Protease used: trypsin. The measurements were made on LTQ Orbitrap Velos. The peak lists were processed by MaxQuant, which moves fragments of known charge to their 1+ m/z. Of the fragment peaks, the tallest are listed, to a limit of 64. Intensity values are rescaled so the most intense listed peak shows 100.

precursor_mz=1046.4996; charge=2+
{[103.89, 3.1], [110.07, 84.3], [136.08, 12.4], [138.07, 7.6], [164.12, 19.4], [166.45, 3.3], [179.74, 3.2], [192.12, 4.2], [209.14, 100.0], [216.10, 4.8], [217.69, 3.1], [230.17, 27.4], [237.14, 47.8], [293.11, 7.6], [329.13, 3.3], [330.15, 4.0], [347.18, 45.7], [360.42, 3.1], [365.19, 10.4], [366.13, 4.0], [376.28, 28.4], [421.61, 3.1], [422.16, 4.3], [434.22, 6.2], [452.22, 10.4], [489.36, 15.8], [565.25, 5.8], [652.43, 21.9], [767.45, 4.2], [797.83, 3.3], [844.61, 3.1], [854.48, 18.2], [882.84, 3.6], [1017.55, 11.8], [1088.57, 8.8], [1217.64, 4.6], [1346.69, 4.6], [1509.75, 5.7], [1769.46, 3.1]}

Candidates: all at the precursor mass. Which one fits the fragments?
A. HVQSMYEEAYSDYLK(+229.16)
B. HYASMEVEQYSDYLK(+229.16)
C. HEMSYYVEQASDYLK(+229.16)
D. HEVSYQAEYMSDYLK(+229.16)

Which one? A, HVQSMYEEAYSDYLK(+229.16). Looking at matched b and y ions, we get 12 for A, 6 for B, 5 for C and 5 for D.

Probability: 99%
Annotated peaks: 376.28 (y1); 489.36 (y2); 652.43 (y3); 767.45 (y4); 854.48 (y5); 1017.55 (y6); 1088.57 (y7); 1217.64 (y8); 1509.75 (y10); 237.14 (b2); 365.19 (b3); 452.22 (b4); 347.18 (b3-H2O); 434.22 (b4-H2O); 565.25 (b5-H2O); 209.14 (a2); 216.10 (int. QS); 293.11 (int. YE); 422.16 (int. YEE); 110.07 (imm(H)); 136.08 (imm(Y)); 230.17 (whole tag)